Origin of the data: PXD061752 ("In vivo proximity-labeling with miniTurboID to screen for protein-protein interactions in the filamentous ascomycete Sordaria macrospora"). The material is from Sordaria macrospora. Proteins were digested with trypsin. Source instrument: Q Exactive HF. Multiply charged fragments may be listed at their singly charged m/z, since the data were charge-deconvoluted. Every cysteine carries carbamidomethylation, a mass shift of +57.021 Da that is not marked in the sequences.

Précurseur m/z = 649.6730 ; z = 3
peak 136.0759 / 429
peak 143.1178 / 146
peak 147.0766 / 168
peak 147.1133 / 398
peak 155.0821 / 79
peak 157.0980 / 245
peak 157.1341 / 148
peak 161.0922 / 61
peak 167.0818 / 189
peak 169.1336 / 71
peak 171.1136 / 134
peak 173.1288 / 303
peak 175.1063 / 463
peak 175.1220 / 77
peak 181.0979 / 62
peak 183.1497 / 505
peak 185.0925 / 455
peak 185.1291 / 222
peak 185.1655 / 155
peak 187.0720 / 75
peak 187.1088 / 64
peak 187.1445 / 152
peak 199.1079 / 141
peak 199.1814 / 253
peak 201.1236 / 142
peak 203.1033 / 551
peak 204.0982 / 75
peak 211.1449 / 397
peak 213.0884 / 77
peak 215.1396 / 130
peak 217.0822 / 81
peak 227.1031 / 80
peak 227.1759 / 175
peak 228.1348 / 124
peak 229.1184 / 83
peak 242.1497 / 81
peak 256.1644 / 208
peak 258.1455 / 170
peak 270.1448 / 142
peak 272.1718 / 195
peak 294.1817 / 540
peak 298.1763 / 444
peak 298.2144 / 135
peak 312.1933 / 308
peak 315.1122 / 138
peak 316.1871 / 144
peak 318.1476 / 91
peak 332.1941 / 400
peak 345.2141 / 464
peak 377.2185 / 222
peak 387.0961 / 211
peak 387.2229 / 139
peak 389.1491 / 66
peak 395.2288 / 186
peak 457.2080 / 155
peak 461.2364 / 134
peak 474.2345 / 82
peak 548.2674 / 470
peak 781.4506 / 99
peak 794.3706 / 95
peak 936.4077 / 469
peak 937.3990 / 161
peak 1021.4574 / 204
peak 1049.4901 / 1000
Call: TTLAPLTTVID(-h2o)QYSEGQK (fairly high, 85%)
Molecular formula: C86H139N21O30
Theoretical neutral mass: 1945.9997 Da
Bond coverage: 9 of 17
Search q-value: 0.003
Source protein: Biotin carboxylase (SMACR_09567, A0A8S8ZG96)
Residues: 896-913
Measured neutral mass: 1945.997 Da
Order not fixed by the main ion series: P5-V9, D11-Y13, G16-Q17
Peak identities:
ion	m/z
y1	147.1133
y3	332.1941
y4	461.2364
y5	548.2674
y8	936.4077
y9	1049.4901
b2	203.1033
b3	316.1871
b4	387.2229
y2-NH3	258.1455
b2-H2O	185.0925
b3-H2O	298.1763
b8-H2O	781.4506
a2	175.1063
int(LA-CO)	157.1341
int(TV-CO)	173.1288
int(PL-CO)	183.1497
int(LA)	185.1291
int(EG)	187.0720
int(TL-CO)	187.1445
int(TV)	201.1236
int(PL)	211.1449
int(TL)	215.1396
int(SE)	217.0822
int(PLT-H2O)	294.1817
int(PLT)	312.1933
int(D(-h2o)QY)	389.1491
imm. Y	136.0759